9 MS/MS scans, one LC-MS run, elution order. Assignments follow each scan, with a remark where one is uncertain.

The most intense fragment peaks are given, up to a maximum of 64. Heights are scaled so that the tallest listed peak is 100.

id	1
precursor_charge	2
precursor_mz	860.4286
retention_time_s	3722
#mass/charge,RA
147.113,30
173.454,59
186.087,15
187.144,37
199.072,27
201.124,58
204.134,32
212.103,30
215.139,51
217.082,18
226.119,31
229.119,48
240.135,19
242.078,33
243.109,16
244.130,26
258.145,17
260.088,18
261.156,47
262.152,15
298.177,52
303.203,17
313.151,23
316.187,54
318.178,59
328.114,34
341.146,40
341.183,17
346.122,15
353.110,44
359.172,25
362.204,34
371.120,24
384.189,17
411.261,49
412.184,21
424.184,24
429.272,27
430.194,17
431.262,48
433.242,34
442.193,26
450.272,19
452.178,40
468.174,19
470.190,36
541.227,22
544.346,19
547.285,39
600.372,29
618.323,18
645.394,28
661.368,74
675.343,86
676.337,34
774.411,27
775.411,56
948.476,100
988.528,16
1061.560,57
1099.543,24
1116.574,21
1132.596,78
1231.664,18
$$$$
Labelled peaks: y1 = 147.113, b2-18 = 199.072, y2 = 204.134, b2 = 217.082, ASV-18 internal = 240.135, ASV internal = 258.145, y3 = 303.203, b3-18 = 328.114, b3 = 346.122, PNF internal = 359.172, y4-17 = 433.242, y4 = 450.272, y5-17 = 547.285, y6 = 661.368, y7 = 775.411, y9 = 988.528, y10 = 1116.574
Sequence: ESEASVQNVNPNFVGK at M+1
Estimated probability: 0.99
Calculated mass: 1717.8271 Da

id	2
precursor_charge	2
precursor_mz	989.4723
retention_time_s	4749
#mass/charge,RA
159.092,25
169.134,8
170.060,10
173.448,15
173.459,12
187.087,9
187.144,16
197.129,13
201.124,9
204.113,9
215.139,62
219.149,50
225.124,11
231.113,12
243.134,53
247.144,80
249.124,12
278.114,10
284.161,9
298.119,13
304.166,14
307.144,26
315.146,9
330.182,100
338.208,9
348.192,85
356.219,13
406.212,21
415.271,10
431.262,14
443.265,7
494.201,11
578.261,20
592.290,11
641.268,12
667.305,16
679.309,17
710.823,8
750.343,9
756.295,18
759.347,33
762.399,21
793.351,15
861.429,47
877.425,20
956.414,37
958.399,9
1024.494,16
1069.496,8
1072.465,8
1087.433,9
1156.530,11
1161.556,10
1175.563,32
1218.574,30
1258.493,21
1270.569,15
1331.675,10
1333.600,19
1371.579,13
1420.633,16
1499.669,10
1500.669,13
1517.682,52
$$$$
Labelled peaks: a2 = 215.139, b2-18 = 225.124, b2 = 243.134, y2 = 307.144, b3-18 = 338.208, b3 = 356.219, y3 = 406.212, y5 = 578.261, y6 = 679.309, y7 = 793.351, y8 = 956.414, y9 = 1069.496, y10 = 1156.530, y11 = 1270.569
Sequence: ELISTYNSIYNTGDVC(+57.02)K at M+1
Estimated probability: 0.99
Calculated mass: 1975.9197 Da

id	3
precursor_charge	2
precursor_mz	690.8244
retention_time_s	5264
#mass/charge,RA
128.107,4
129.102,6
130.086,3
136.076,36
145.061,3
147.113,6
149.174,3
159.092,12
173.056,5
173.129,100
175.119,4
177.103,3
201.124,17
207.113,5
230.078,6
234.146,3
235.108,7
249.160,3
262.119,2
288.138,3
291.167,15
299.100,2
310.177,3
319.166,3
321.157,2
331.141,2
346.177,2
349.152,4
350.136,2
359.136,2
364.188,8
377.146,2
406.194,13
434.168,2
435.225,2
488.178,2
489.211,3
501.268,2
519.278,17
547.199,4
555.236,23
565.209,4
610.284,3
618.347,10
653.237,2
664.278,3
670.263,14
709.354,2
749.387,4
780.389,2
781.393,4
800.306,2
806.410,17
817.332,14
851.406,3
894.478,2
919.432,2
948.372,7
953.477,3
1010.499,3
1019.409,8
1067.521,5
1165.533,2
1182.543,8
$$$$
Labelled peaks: y1-18 = 129.102, y1-17 = 130.086, immonium Y = 136.076, a2 = 145.061, y1 = 147.113, immonium W = 159.092, b2 = 173.056, y2 = 310.177, a3 = 331.141, y6-18^2 = 346.177, b3 = 359.136, b4 = 488.178, y5 = 610.284, y6 = 709.354, y7 = 780.389
Sequence: N(+0.98)GWEIAVGNEYK
Estimated probability: 0.90
Calculated mass: 1379.6357 Da
Error: -1.1 ppm

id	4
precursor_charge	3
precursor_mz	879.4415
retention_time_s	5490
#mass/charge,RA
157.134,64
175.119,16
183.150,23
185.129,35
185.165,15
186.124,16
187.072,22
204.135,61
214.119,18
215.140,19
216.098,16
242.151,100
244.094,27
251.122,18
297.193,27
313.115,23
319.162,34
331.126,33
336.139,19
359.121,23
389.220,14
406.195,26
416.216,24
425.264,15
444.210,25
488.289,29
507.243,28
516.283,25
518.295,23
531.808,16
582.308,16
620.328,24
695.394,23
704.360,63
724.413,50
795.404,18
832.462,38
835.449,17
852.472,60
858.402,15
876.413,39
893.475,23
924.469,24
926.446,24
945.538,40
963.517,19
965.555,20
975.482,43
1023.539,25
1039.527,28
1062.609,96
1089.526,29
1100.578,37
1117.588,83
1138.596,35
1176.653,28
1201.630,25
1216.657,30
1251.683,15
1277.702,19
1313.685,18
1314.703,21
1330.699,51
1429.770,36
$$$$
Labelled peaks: a2 = 157.134, b2 = 185.129, b3 = 242.151, GGE internal = 244.094, SQD-18 internal = 313.115, SQD internal = 331.126, GMF internal = 336.139, DGGE internal = 359.121, y5 = 518.295, y7 = 704.360, y8 = 832.462, y18^2 = 893.475, y9 = 945.538, y11 = 1117.588, y12 = 1216.657, y13-17 = 1313.685, y13 = 1330.699, y14 = 1429.770
Sequence: AIGMFSQDGGEIVNVGDIKGEGNSLK at M+1
Estimated probability: 0.90
Calculated mass: 2634.2959 Da

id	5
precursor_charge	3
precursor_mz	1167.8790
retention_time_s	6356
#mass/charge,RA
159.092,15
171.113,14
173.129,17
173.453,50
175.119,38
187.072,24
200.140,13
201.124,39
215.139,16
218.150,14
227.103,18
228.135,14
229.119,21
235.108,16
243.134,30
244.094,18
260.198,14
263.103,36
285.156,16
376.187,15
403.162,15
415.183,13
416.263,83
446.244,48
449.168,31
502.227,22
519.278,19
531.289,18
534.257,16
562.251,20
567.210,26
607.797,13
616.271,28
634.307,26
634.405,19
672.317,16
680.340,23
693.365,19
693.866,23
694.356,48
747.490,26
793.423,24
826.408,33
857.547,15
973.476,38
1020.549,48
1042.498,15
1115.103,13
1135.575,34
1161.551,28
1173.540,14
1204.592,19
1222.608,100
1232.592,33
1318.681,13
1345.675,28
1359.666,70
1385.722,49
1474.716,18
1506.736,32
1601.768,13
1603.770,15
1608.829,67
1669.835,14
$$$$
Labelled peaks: y1 = 175.119, NL-28 internal = 200.140, DL-28 internal = 201.124, IE-28 internal = 215.139, NL internal = 228.135, DL internal = 229.119, FS internal = 235.108, IE internal = 243.134, y3 = 416.263, b4 = 502.227, y4 = 531.289, b11-18^2 = 607.797, b5 = 616.271, y11^2 = 680.340, y5 = 694.356, y6 = 793.423, b7 = 826.408, b8 = 973.476, y8 = 1020.549, b9-18 = 1042.498, y9 = 1135.575, b10 = 1161.551, y10-18 = 1204.592, y10 = 1222.608, b11 = 1232.592, b12 = 1345.675, y11 = 1359.666, b13 = 1474.716, y12 = 1506.736, b14 = 1603.770
Sequence: ESERNPLFSTAIEEN(+0.98)NYFHSDNLVYDLQR
Estimated probability: 0.35
Competing matches: ESERNPLFSTAIEENN(+0.98)YFHSDNLVYDLQR [0.35]; ESERNPLFSTAIEENNYFHSDNLVYDLQR at M+1 [0.20]
Deamidation and a 13C precursor both add about 1 Da.

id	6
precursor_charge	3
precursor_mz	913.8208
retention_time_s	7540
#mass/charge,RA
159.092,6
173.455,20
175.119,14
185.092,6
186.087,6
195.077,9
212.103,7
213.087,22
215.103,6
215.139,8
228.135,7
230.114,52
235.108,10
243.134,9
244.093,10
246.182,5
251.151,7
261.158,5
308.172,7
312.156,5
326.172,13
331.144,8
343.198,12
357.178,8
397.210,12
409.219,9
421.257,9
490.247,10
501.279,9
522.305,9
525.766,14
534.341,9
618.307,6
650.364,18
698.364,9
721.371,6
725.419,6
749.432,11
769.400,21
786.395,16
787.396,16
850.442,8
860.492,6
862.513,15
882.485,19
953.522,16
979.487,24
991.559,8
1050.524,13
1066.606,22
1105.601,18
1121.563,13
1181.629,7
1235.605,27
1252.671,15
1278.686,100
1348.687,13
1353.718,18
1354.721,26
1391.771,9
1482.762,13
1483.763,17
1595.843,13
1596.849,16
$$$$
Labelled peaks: y1 = 175.119, PD-28 internal = 185.092, AN internal = 186.087, PD internal = 213.087, NI internal = 228.135, GGE internal = 244.093, b2 = 251.151, b3 = 308.172, IPD internal = 326.172, PDLA internal = 397.210, b4 = 421.257, b10^2 = 490.247, b11^2 = 525.766, b5 = 534.341, b13^2 = 618.307, y5 = 698.364, y6 = 769.400, b9 = 850.442, y7 = 882.485, y8 = 953.522, b10 = 979.487, b11 = 1050.524, y9 = 1066.606, b12 = 1121.563, y10 = 1181.629, b13 = 1235.605, y11 = 1278.686, b14 = 1348.687, y12 = 1391.771
Sequence: IHGIISN(+0.98)GGEAANIIPDLAIANFYVR
Estimated probability: 0.90
Calculated mass: 2738.4392 Da
Error: +0.5 ppm

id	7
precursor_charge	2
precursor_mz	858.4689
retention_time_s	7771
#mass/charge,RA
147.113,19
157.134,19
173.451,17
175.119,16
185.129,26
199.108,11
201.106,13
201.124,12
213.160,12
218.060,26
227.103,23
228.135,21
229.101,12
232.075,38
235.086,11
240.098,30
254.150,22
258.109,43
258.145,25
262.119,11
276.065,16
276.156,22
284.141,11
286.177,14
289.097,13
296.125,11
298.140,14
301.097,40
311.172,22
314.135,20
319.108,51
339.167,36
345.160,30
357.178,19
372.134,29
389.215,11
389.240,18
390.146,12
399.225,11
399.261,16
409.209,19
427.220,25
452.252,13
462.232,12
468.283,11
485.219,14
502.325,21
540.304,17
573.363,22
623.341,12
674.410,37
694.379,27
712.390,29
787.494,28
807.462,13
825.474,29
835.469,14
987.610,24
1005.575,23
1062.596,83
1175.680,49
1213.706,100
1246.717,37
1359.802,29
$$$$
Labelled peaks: y1 = 147.113, a2 = 157.134, b2 = 185.129, y2-18 = 258.145, y2 = 276.156, ITA internal = 286.177, AC(+57.02)G internal = 289.097, PES-18 internal = 296.125, C(+57.02)GT-18 internal = 301.097, PES internal = 314.135, C(+57.02)GT internal = 319.108, b3 = 345.160, y3 = 389.240, AC(+57.02)GT internal = 390.146, IITA internal = 399.261, PESI internal = 427.220, b5-18 = 485.219, y4 = 502.325, PESII internal = 540.304, y5 = 573.363, y6 = 674.410, y7 = 787.494, y9 = 987.610, y11 = 1213.706
Sequence: IAC(+57.02)GTPESIITALIEK
Estimated probability: 0.99
Calculated mass: 1714.9175 Da
Error: +3.3 ppm

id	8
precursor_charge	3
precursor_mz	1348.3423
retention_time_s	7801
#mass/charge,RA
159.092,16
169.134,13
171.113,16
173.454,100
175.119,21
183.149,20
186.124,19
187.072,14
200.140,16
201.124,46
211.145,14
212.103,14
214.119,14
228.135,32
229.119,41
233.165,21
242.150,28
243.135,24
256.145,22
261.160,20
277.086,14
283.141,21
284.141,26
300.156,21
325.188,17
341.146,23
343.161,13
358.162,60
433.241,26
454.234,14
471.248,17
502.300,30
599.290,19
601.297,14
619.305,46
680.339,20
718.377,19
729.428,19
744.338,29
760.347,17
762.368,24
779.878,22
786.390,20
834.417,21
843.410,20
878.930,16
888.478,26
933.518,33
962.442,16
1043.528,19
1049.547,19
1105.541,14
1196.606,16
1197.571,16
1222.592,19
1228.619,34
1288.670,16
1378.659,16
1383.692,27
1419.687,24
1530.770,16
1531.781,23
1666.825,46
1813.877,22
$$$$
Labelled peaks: y2-18 = 186.124, a2 = 201.124, b2 = 229.119, DIA internal = 300.156, AVN(+0.98)G internal = 343.161, b3 = 358.162, y5 = 433.241, b4 = 471.248, y7-18 = 601.297, y7 = 619.305, y8 = 718.377, b6 = 762.368, b14^2 = 843.410, b15^2 = 878.930, y10 = 888.478, b20-18^2 = 1105.541, y14 = 1288.670
Sequence: DLEIQYVKDDETVHAVN(+0.98)GISVDIAEGETLGLVGETGAGK
Estimated probability: 0.55
Competing matches: DLEIQYVKDDETVHAVNGISVDIAEGETLGLVGETGAGK at M+1 [0.35]
Deamidation and a 13C precursor both add about 1 Da.

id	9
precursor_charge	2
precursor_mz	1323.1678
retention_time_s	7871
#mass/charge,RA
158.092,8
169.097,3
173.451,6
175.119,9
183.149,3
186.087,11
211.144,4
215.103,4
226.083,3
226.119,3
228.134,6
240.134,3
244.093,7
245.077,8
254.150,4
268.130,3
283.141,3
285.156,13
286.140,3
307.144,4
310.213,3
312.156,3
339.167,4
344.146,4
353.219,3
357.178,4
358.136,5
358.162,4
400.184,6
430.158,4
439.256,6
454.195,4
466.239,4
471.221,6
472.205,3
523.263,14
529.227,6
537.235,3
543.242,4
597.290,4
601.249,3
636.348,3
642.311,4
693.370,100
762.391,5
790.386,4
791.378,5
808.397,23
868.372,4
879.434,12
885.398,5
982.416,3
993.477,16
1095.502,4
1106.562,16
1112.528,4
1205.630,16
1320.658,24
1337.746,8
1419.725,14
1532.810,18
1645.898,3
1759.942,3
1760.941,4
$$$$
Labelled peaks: a2 = 158.092, y1 = 175.119, b2 = 186.087, VD internal = 215.103, NE-18 internal = 226.083, LN internal = 228.134, NE internal = 244.093, DE internal = 245.077, b3-17 = 268.130, b3 = 285.156, AVD internal = 286.140, ELN-18 internal = 339.167, VDE internal = 344.146, ELN internal = 357.178, NEN internal = 358.136, DEL internal = 358.162, b4 = 400.184, y4 = 466.239, LNEN internal = 471.221, DELN internal = 472.205, y5 = 523.263, b5 = 529.227, y6 = 636.348, b6 = 642.311, y7 = 693.370, y8-17 = 791.378, y8 = 808.397, b8-17 = 868.372, y9 = 879.434, b8 = 885.398, b9-17 = 982.416, y10 = 993.477, b10-17 = 1095.502, y11 = 1106.562, b10 = 1112.528, y12 = 1205.630, y13 = 1320.658, y14 = 1419.725, y15 = 1532.810, y16 = 1645.898, y17 = 1759.942, y17 iso1 = 1760.941
Sequence: NAVDELNENILVDVLNAN(+0.98)GIGGYAR at M+1
Estimated probability: 0.90
Calculated mass: 2643.3140 Da

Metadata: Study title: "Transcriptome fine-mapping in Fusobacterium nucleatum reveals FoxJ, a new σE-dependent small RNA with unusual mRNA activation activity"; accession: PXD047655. The sample comes from Fusobacterium nucleatum subsp. nucleatum ATCC 23726. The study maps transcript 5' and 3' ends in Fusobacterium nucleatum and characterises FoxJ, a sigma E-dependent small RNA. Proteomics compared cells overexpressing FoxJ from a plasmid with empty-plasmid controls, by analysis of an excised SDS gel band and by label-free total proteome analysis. Sample details: strain: ATCC 23726; material: cells; genome: NZ_CP028109.1. The protein sample was treated with trypsin for digestion. Instrument: Orbitrap Fusion, HCD.